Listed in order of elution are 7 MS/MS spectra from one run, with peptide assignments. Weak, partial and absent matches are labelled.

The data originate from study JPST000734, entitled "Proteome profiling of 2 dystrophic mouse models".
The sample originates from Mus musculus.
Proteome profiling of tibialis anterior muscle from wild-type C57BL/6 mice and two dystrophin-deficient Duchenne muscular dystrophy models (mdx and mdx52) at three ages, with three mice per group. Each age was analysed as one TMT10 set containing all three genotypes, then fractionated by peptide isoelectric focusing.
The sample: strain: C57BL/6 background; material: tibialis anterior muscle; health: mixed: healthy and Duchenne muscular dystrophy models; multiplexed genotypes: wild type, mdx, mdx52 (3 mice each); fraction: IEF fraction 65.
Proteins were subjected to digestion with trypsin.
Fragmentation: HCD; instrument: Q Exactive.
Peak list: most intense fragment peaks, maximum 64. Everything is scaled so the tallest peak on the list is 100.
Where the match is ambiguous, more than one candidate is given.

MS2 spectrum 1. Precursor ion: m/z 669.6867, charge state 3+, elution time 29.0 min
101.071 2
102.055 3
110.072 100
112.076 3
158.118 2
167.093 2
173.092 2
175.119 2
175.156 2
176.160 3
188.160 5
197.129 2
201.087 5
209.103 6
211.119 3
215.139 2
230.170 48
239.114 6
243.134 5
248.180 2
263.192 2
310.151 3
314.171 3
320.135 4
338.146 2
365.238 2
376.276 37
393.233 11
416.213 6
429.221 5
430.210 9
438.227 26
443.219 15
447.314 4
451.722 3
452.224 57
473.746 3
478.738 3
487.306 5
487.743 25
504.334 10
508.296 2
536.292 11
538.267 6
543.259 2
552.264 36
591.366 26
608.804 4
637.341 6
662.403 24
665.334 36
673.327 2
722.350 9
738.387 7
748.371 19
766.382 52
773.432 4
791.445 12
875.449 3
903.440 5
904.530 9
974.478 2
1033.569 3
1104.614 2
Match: [TMT6plex]-YE[Methyl]ETHAELEASQK[TMT6plex] (90%)
Modifications: a TMT 6/10/11-plex tag on the N-terminus, methylation on E2 and a TMT 6/10/11-plex tag on K13
Elemental formula: C82[13C]8H141N19[15N]2O30
Bonds covered: 12 of 12
Residues the ladder does not order: none
Fragment ions:
- 376.276: y1+
- 504.334: y2+
- 591.366: y3+
- 662.403: y4+
- 791.445: y5+
- 904.530: y6+
- 1033.569: y7+
- 1104.614: y8+
- 393.233: b1+
- 536.292: b2+
- 665.334: b3+
- 766.382: b4+
- 903.440: b5+
- 452.224: b5++
- 974.478: b6+
- 487.743: b6++
- 552.264: b7++
- 608.804: b8++
- 673.327: b9++
- 487.306: y2-NH3+
- 773.432: y5-H2O+
- 748.371: b4-H2O+
- 443.219: b5-H2O++
- 478.738: b6-H2O++
- 543.259: b7-H2O++
- 365.238: a1+
- 508.296: a2+
- 637.341: a3+
- 738.387: a4+
- 875.449: a5+
- 173.092: int. AE-CO
- 201.087: int. AE
- 209.103: int. HA
- 211.119: int. TH-CO
- 215.139: int. EL-CO
- 239.114: int. TH
- 243.134: int. EL
- 310.151: int. THA
- 314.171: int. AEL
- 320.135: int. HAE-H2O
- 338.146: int. HAE
- 101.071: immonium Q
- 102.055: immonium E
- 110.072: immonium H
- 230.170: tag ion

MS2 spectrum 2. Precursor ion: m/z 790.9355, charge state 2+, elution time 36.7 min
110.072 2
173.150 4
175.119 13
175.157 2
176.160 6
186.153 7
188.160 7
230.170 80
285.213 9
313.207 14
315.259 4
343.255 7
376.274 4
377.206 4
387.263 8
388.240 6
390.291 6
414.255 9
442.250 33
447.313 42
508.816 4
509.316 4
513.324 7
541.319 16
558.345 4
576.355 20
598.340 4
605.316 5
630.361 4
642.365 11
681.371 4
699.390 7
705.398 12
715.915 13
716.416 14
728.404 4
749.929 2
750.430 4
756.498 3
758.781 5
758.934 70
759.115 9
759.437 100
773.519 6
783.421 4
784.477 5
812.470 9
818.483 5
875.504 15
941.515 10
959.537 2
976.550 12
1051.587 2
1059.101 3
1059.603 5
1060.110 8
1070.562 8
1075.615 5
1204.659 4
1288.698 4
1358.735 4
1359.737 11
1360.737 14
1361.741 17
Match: not identified

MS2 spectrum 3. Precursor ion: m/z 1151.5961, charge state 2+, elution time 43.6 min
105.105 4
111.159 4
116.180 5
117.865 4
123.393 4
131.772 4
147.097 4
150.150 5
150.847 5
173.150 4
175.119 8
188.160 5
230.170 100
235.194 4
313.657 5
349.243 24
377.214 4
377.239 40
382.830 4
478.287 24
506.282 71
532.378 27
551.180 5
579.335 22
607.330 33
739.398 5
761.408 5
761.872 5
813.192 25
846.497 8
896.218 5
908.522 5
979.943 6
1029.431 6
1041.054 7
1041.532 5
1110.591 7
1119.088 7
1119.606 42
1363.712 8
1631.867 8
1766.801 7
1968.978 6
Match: [TMT6plex]-FETPGIM[Oxidation]QFTN[Deamidated]EEK[TMT6plex]R (25%); [TMT6plex]-FETPGIM[Oxidation]Q[Deamidated]FTNEEK[TMT6plex]R (20%); [TMT6plex]-FETPGIM[Oxidation]QFTNEEK[TMT6plex]R with an M+1 precursor (10%)
The extra dalton could be deamidation or an isotope peak.
Fragment ions (first sequence):
- 175.119: y1+
- 532.378: y2+
- 377.239: b1+
- 506.282: b2+
- 607.330: b3+
- 761.408: b5+
- 1631.867: y12-CH4SO+
- 349.243: a1+
- 478.287: a2+
- 579.335: a3+
- 230.170: tag ion

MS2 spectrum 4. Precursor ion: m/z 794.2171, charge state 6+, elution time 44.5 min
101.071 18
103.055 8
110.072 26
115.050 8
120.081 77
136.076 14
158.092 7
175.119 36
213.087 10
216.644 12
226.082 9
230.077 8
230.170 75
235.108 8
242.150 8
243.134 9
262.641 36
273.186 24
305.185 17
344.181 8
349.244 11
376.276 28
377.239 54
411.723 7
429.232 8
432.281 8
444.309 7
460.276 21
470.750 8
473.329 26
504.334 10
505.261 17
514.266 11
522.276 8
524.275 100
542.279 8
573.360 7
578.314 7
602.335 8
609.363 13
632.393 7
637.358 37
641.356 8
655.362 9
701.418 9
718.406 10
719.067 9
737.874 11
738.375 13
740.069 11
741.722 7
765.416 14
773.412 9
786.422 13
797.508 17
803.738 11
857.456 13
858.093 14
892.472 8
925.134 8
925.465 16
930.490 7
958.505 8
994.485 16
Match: [TMT6plex]-FM[Oxidation]IQGGDFSNQNGTGGESIYGEK[TMT6plex]FEDENFHYK[TMT6plex]HDR with an M+3 precursor (65%); [TMT6plex]-FM[Oxidation]IQGGDFSNQN[Deamidated]GTGGESIYGEK[TMT6plex]FEDENFHYK[TMT6plex]HDR with an M+2 precursor (20%)
The extra dalton could be deamidation or an isotope peak.
From protein: Peptidyl-prolyl cis-trans isomerase D (Ppid, Q9CR16)
Fragment ions (first sequence):
- 175.119: y1+
- 737.874: y9++
- 741.722: y13+++
- 803.738: y15+++
- 858.093: y16+++
- 377.239: b1+
- 524.275: b2+
- 637.358: b3+
- 765.416: b4+
- 994.485: b7+
- 158.092: y1-NH3+
- 460.276: b2-CH4SO+
- 573.360: b3-CH4SO+
- 701.418: b4-CH4SO+
- 930.490: b7-CH4SO+
- 349.244: a1+
- 609.363: a3+
- 115.050: int. GG
- 230.077: int. GGD
- 235.108: int. FS
- 242.150: int. IQ
- 773.412: int. YK[TMT6plex]HD
- 101.071: immonium Q
- 110.072: immonium H
- 120.081: immonium F
- 136.076: immonium Y
- 230.170: tag ion
- 738.375: y9++ isotope

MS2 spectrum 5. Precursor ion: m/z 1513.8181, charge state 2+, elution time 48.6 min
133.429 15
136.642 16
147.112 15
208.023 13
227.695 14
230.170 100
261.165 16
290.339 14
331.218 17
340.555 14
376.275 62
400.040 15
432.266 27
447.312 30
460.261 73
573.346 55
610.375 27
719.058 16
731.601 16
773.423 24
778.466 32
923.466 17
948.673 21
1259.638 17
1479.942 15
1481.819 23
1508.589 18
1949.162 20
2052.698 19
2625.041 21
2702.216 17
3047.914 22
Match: [TMT6plex]-TELAEPIAIRPTSETVM[Oxidation]YPAYAK[TMT6plex] with an M+1 precursor (70%); [TMT6plex]-TELAEP[Oxidation]IAIRPTSETVMYPAYAK[TMT6plex] with an M+1 precursor (10%); [TMT6plex]-TELAEPIAIRP[Oxidation]TSETVMYPAYAK[TMT6plex] with an M+1 precursor (10%)
Same sequence; the site is what is uncertain.
From protein: Bifunctional glutamate/proline--tRNA ligase (Eprs1, Q8CGC7)
Fragment ions (first sequence):
- 376.275: y1+
- 447.312: y2+
- 610.375: y3+
- 778.466: y5+
- 331.218: b1+
- 460.261: b2+
- 573.346: b3+
- 773.423: b5+
- 432.266: a2+
- 230.170: tag ion

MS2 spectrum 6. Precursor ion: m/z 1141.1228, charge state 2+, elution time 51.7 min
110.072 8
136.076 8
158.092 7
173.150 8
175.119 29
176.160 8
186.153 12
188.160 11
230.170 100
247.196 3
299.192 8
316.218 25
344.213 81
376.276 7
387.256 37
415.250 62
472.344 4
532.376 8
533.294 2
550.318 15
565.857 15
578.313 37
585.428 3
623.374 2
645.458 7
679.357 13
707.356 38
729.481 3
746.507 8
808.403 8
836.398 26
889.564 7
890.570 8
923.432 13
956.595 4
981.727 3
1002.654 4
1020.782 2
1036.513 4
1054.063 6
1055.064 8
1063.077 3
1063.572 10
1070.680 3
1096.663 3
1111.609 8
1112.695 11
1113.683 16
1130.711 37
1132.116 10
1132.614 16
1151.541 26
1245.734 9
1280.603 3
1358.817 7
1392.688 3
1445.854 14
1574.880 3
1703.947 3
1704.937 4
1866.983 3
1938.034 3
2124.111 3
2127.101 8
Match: [TMT6plex]-NAYEESLDQLE[Methyl]TLK[TMT6plex]R (90%)
Modifications: a TMT 6/10/11-plex tag on the N-terminus, methylation on E11 and a TMT 6/10/11-plex tag on K14
Elemental formula: C94[13C]8H167N23[15N]2O33
Bonds covered: 14 of 14
Residues the ladder does not order: none
Fragment ions:
- 175.119: y1+
- 532.376: y2+
- 645.458: y3+
- 746.507: y4+
- 889.564: y5+
- 1002.654: y6+
- 1130.711: y7+
- 565.857: y7++
- 1245.734: y8+
- 623.374: y8++
- 1358.817: y9+
- 1445.854: y10+
- 1574.880: y11+
- 1703.947: y12+
- 1866.983: y13+
- 1938.034: y14+
- 344.213: b1+
- 415.250: b2+
- 578.313: b3+
- 707.356: b4+
- 836.398: b5+
- 923.432: b6+
- 1036.513: b7+
- 1151.541: b8+
- 1392.688: b10+
- 1054.063: b14++
- 158.092: y1-NH3+
- 729.481: y4-NH3+
- 1112.695: y7-H2O+
- 1113.683: y7-NH3+
- 316.218: a1+
- 387.256: a2+
- 550.318: a3+
- 679.357: a4+
- 808.403: a5+
- 1132.116: parent-H2O++
- 1132.614: parent-NH3++
- 136.076: immonium Y
- 230.170: tag ion
- 890.570: y5+ isotope
- 1704.937: y12+ isotope

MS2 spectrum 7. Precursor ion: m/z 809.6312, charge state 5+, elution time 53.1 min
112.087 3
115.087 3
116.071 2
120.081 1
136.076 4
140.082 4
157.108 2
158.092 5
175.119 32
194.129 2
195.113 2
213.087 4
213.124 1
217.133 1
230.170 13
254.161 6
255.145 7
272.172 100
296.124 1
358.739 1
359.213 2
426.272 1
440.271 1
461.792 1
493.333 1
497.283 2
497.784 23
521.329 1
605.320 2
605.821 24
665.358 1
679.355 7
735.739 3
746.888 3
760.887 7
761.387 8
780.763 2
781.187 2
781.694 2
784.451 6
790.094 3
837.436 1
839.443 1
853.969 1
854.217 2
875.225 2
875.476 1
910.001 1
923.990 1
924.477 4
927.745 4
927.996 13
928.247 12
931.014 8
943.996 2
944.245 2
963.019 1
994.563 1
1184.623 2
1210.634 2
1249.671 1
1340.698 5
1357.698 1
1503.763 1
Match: [TMT6plex]-EK[TMT6plex]YDTDFYVLDK[TMT6plex]YPLAVRPFYTM[Oxidation]PDPR with an M+1 precursor (70%); [TMT6plex]-EK[TMT6plex]YDTDFYVLDK[TMT6plex]YP[Oxidation]LAVRPFYTMPDPR with an M+1 precursor (5%); [TMT6plex]-EK[TMT6plex]YDTDFYVLDK[TMT6plex]YPLAVRP[Oxidation]FYTMPDPR with an M+1 precursor (5%); [TMT6plex]-EK[TMT6plex]YDTDFYVLDK[TMT6plex]YPLAVRPFYTMP[Oxidation]DPR with an M+1 precursor (5%)
Same sequence; the site is what is uncertain.
From protein: Aspartate--tRNA ligase, cytoplasmic (Dars1, Q922B2)
Fragment ions (first sequence):
- 175.119: y1+
- 272.172: y2+
- 359.213: b1+
- 358.739: b2++
- 440.271: b3++
- 994.563: b4+
- 497.784: b4++
- 1210.634: b6+
- 605.821: b6++
- 1357.698: b7+
- 679.355: b7++
- 760.887: b8++
- 924.477: b11++
- 735.739: b12+++
- 790.094: b13+++
- 157.108: y1-H2O+
- 158.092: y1-NH3+
- 254.161: y2-H2O+
- 255.145: y2-NH3+
- 213.087: int. PD
- 493.333: int. K[TMT6plex]Y-CO
- 521.329: int. K[TMT6plex]Y
- 112.087: immonium R-NH3
- 120.081: immonium F
- 136.076: immonium Y
- 230.170: tag ion
- 761.387: b8++ isotope